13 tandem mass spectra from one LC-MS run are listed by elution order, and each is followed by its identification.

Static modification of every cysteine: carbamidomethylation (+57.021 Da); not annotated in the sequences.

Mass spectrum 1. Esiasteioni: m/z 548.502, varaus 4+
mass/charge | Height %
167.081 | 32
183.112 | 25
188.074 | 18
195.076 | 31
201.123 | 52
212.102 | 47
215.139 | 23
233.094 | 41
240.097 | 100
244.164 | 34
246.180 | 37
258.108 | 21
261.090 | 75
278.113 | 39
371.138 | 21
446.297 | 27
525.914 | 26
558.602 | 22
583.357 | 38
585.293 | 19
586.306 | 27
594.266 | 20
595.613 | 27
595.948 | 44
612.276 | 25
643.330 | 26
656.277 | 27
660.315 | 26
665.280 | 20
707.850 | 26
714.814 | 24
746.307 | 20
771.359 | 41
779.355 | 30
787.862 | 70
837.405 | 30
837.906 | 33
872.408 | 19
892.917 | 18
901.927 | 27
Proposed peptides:
- EQMEVCENHQHWHTVVK - confident
Cleavages seen: 10 of 16
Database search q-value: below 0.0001
Interpreted peaks:
mz,ion
246.180,y2
446.297,y4
583.357,y5
586.306,y9++
643.330,y10++
707.850,y11++
787.862,y12++
837.405,y13++
558.602,y13+++
901.927,y14++
258.108,b2
215.139,y4-NH3++
779.355,y12-NH3++
892.917,y14-H2O++
240.097,b2-H2O
371.138,b3-H2O
183.112,internal TV-H2O
201.123,internal TV
233.094,internal ME-CO
261.090,internal ME
837.906,y13++ iso1

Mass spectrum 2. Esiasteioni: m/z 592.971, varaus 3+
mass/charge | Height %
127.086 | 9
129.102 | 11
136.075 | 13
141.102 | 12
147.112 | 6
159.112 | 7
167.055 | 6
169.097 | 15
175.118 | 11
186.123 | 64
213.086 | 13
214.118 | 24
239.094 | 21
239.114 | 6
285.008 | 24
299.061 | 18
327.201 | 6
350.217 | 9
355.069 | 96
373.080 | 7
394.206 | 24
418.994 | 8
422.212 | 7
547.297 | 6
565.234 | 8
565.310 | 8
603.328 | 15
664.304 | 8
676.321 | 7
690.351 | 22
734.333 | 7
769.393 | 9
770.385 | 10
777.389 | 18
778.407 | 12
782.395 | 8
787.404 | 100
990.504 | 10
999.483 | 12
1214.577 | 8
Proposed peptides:
- NVIVHTNPDPSNTVNR - confident
Cleavages seen: 8 of 15
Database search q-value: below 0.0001
Interpreted peaks:
mz,ion
175.118,y1
690.351,y6
787.404,y7
394.206,y7++
999.483,y9
1214.577,y11
676.321,y12++
782.395,y14++
214.118,b2
327.201,b3
990.504,b9
769.393,y7-H2O
770.385,y7-NH3
186.123,a2
213.086,internal PD
239.114,internal HT
350.217,internal IVH

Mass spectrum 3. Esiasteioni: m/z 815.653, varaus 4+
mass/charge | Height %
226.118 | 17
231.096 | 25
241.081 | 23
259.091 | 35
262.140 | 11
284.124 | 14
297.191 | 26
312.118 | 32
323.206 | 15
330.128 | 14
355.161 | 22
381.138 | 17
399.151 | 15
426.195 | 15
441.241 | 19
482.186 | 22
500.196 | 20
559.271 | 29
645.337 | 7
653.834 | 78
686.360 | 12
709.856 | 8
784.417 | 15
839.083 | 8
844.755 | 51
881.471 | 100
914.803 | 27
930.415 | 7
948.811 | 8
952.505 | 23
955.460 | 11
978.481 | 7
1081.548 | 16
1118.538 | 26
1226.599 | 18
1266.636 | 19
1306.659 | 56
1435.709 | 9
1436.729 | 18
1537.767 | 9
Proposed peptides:
- EEASTPLPAKPTQGASSATEPQEAPPKPAEDK - probable
Cleavages seen: 14 of 31
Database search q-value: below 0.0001
Interpreted peaks:
mz,ion
262.140,y2
559.271,y5
784.417,y7
881.471,y8
441.241,y8++
952.505,y9
1081.548,y10
1306.659,y12
653.834,y12++
1435.709,y13
955.460,y19++
1118.538,y22++
1266.636,y25++
844.755,y25+++
914.803,y27+++
259.091,b2
330.128,b3
241.081,b2-H2O
312.118,b3-H2O
399.151,b4-H2O
500.196,b5-H2O
231.096,a2
226.118,internal PQ
297.191,internal PAK
323.206,internal PPK
355.161,internal EPQ
426.195,internal PQEA

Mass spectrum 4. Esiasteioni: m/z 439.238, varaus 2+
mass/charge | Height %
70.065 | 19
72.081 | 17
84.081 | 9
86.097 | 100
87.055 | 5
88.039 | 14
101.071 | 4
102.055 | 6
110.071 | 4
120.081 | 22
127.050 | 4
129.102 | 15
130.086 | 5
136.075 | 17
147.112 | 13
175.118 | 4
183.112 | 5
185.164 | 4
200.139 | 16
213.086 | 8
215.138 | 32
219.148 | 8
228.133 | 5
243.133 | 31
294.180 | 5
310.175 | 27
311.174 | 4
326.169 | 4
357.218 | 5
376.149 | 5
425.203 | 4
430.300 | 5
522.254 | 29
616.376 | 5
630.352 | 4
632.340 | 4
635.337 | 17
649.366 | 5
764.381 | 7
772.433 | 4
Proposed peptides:
- LELPDYK - confident
Cleavages seen: 6 of 6
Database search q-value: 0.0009
Interpreted peaks:
mz,ion
147.112,y1
310.175,y2
425.203,y3
522.254,y4
635.337,y5
764.381,y6
243.133,b2
129.102,y1-H2O
130.086,y1-NH3
215.138,a2
213.086,internal PD
326.169,internal LPD
376.149,internal PDY
70.065,imm. P
84.081,imm. K-NH3
86.097,imm. L/I
88.039,imm. D
102.055,imm. E
136.075,imm. Y

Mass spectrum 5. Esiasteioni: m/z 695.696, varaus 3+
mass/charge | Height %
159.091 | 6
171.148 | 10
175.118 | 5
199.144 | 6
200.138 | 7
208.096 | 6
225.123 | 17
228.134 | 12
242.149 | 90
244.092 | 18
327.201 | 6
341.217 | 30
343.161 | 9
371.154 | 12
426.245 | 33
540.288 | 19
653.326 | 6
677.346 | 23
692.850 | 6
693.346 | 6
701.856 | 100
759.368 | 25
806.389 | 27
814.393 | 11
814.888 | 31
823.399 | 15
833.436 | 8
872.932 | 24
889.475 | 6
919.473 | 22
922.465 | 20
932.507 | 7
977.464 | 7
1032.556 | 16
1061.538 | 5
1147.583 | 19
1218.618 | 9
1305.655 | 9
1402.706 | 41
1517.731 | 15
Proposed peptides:
- IQVVQDPSADLLEHNPGPR - confident
Cleavages seen: 15 of 18
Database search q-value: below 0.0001
Interpreted peaks:
mz,ion
175.118,y1
426.245,y4
540.288,y5
677.346,y6
806.389,y7
919.473,y8
1032.556,y9
1147.583,y10
1218.618,y11
1305.655,y12
653.326,y12++
1402.706,y13
701.856,y13++
1517.731,y14
759.368,y14++
823.399,y15++
872.932,y16++
922.465,y17++
242.149,b2
341.217,b3
692.850,y13-H2O++
693.346,y13-NH3++
814.393,y15-H2O++
814.888,y15-NH3++
225.123,b2-NH3
171.148,internal VV-CO
199.144,internal VV
200.138,internal QV-CO
228.134,internal QV
244.092,internal QD
327.201,internal QVV
343.161,internal VQD
371.154,internal DPSA

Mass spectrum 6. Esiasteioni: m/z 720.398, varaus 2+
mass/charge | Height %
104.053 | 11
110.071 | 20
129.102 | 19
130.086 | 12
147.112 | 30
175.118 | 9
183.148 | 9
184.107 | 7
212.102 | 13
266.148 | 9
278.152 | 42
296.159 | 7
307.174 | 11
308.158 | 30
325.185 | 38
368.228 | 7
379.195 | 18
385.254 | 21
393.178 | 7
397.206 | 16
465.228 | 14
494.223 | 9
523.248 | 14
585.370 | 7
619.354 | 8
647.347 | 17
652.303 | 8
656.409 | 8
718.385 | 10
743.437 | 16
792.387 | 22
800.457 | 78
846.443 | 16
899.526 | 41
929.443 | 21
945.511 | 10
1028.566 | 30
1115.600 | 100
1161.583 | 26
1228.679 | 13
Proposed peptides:
- NPISEVGSATVPLR - confident
Cleavages seen: 10 of 13
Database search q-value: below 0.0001
Interpreted peaks:
mz,ion
175.118,y1
385.254,y3
585.370,y5
656.409,y6
743.437,y7
800.457,y8
899.526,y9
1028.566,y10
1115.600,y11
1228.679,y12
212.102,b2
325.185,b3
368.228,y3-NH3
307.174,b3-H2O
308.158,b3-NH3
523.248,b5-H2O
184.107,a2

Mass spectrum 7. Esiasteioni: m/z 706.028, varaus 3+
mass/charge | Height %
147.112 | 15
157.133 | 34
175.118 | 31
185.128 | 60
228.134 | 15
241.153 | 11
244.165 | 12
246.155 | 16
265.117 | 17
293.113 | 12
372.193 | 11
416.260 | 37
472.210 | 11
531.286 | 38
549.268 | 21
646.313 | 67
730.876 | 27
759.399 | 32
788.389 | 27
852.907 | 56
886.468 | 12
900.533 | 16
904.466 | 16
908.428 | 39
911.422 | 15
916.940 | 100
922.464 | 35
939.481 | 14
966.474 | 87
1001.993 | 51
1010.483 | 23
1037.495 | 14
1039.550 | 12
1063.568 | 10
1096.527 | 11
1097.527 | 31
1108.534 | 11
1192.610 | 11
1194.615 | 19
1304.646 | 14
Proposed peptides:
- LAVQEDRPVADYLDDAAVR - confident
Cleavages seen: 15 of 18
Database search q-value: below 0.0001
Interpreted peaks:
mz,ion
175.118,y1
416.260,y4
531.286,y5
646.313,y6
759.399,y7
922.464,y8
1037.495,y9
1108.534,y10
1304.646,y12
730.876,y13++
788.389,y14++
852.907,y15++
916.940,y16++
966.474,y17++
1001.993,y18++
185.128,b2
1194.615,b11
908.428,y16-NH3++
157.133,a2
228.134,internal VQ

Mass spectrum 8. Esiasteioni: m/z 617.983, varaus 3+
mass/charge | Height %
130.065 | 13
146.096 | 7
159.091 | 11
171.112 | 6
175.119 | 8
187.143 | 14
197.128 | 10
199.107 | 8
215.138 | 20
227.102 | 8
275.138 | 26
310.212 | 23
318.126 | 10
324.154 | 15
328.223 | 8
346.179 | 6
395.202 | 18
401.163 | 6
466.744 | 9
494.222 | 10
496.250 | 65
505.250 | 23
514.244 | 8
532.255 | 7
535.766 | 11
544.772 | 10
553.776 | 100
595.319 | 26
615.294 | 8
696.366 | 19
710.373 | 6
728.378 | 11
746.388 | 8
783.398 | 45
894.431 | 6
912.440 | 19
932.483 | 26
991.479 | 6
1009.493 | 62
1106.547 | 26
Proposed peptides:
- ITIMWTPPESTVTGYR - confident
Cleavages seen: 11 of 15
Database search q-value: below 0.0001
Interpreted peaks:
mz,ion
175.119,y1
395.202,y3
496.250,y4
595.319,y5
696.366,y6
783.398,y7
912.440,y8
1009.493,y9
505.250,y9++
1106.547,y10
553.776,y10++
215.138,b2
328.223,b3
746.388,b6
894.431,y8-H2O
991.479,y9-H2O
544.772,y10-H2O++
197.128,b2-H2O
310.212,b3-H2O
728.378,b6-H2O
187.143,a2
171.112,internal TP-CO
199.107,internal TP
227.102,internal PE
318.126,internal MW
324.154,internal PPE
346.179,internal TIM
532.255,internal TIMW
615.294,internal PESTVT
159.091,imm. W

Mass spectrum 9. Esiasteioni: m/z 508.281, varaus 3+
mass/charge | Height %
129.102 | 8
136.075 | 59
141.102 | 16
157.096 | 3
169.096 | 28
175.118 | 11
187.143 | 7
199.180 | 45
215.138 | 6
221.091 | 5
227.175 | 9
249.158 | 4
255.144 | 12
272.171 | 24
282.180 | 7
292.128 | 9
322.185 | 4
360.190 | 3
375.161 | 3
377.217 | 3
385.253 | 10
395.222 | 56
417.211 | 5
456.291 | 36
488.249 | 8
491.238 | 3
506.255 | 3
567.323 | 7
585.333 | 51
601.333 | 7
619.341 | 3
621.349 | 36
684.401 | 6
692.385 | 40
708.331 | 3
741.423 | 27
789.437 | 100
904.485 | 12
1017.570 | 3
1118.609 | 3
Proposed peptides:
- AGYLTLYGVEALPR - confident
Cleavages seen: 11 of 13
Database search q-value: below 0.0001
Interpreted peaks:
mz,ion
175.118,y1
272.171,y2
385.253,y3
456.291,y4
585.333,y5
684.401,y6
741.423,y7
904.485,y8
1017.570,y9
1118.609,y10
292.128,b3
506.255,b5
619.341,b6
255.144,y2-NH3
567.323,y5-H2O
488.249,b5-H2O
601.333,b6-H2O
129.102,internal GV-CO
157.096,internal GV
187.143,internal LT-CO
215.138,internal LT
221.091,internal GY
282.180,internal ALP
136.075,imm. Y

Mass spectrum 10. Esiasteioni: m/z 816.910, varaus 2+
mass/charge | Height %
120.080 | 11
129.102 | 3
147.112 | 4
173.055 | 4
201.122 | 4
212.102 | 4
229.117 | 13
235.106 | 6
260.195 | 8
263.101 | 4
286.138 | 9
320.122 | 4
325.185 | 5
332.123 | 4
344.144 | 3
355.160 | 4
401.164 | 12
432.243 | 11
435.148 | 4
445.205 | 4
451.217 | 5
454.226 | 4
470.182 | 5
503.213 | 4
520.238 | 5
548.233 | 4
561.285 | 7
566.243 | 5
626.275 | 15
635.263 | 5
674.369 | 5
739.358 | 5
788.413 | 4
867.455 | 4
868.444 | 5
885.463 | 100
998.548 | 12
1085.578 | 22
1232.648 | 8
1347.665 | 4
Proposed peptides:
- GDLDFSIPNLEGDLK - confident
Cleavages seen: 12 of 14
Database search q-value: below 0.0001
Interpreted peaks:
mz,ion
147.112,y1
260.195,y2
432.243,y4
561.285,y5
674.369,y6
788.413,y7
885.463,y8
998.548,y9
1085.578,y10
1232.648,y11
1347.665,y12
173.055,b2
286.138,b3
401.164,b4
548.233,b5
635.263,b6
129.102,y1-H2O
867.455,y8-H2O
868.444,y8-NH3
520.238,a5
201.122,internal SI
212.102,internal PN
229.117,internal DL
235.106,internal FS
263.101,internal DF
325.185,internal IPN
344.144,internal DLD
454.226,internal PNLE
626.275,internal PNLEGD
120.080,imm. F

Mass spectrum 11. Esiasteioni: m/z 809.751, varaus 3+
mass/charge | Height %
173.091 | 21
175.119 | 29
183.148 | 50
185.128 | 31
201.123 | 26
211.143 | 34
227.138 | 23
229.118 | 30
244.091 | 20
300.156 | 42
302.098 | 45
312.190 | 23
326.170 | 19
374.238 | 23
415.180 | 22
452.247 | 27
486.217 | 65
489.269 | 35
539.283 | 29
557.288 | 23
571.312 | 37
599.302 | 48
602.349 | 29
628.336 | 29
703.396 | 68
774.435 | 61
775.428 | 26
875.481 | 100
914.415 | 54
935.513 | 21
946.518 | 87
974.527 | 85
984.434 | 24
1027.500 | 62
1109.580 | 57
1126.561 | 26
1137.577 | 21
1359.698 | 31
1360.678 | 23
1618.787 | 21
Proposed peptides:
- ALDEGIPITSASYYATATLDQVK - confident
Cleavages seen: 13 of 22
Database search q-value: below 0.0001
Interpreted peaks:
mz,ion
374.238,y3
489.269,y4
602.349,y5
703.396,y6
774.435,y7
875.481,y8
946.518,y9
1109.580,y10
1618.787,y15
185.128,b2
300.156,b3
486.217,b5
599.302,b6
1137.577,b12-H2O
173.091,internal AT
183.148,internal IP-CO
201.123,internal LD-CO
211.143,internal IP
229.118,internal LD
244.091,internal DQ
302.098,internal DEG
312.190,internal PIT
415.180,internal LDEG
557.288,internal PITSAS

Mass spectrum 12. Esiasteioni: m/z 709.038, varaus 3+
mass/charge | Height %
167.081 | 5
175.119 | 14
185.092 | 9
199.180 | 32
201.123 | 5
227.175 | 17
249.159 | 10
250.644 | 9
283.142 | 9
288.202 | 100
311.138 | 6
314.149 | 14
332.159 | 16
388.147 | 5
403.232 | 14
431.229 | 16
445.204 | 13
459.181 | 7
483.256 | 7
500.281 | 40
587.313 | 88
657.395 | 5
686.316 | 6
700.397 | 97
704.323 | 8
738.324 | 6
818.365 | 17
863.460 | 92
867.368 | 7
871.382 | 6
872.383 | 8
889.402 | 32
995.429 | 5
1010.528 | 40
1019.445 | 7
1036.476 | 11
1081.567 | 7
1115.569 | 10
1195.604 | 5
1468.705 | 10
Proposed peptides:
- LLPSFVGSENAFYLSPDIR - confident
Cleavages seen: 12 of 18
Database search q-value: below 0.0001
Interpreted peaks:
mz,ion
175.119,y1
288.202,y2
403.232,y3
500.281,y4
250.644,y4++
587.313,y5
700.397,y6
863.460,y7
1010.528,y8
1081.567,y9
1195.604,y10
1468.705,y13
227.175,b2
657.395,b6
1115.569,b11
483.256,y4-NH3
199.180,a2
167.081,internal PS-H2O
185.092,internal PS
201.123,internal LS
283.142,internal FY-CO
311.138,internal FY
314.149,internal PSF-H2O
332.159,internal PSF
388.147,internal GSEN
431.229,internal PSFV

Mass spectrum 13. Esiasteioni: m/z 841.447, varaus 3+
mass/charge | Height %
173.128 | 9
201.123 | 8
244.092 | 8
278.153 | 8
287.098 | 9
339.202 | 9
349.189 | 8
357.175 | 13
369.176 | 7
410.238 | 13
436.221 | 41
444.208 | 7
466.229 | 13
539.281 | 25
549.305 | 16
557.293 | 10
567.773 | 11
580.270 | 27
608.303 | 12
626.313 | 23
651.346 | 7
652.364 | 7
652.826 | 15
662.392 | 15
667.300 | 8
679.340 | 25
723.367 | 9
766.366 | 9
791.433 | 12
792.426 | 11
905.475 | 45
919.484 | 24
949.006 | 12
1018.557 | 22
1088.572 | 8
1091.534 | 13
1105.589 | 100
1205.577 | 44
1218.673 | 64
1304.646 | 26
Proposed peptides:
- LGPAAESPPVGDNVISINELISAMK - confident
Cleavages seen: 18 of 24
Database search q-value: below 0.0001
Interpreted peaks:
mz,ion
278.153,y2
349.189,y3
436.221,y4
549.305,y5
662.392,y6
791.433,y7
905.475,y8
1018.557,y9
1105.589,y10
1218.673,y11
949.006,y18++
339.202,b4
410.238,b5
539.281,b6
626.313,b7
723.367,b8
919.484,b10
1091.534,b12
1205.577,b13
1304.646,b14
1088.572,y10-NH3
608.303,b7-H2O
173.128,internal IS-CO
201.123,internal IS
244.092,internal NE
287.098,internal GDN
357.175,internal INE
369.176,internal PAAE
444.208,internal SINE
466.229,internal PPVGD
580.270,internal PPVGDN

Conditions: The sample originates from Canis lupus lupus. Protease for the digest: trypsin. Source instrument: Q Exactive.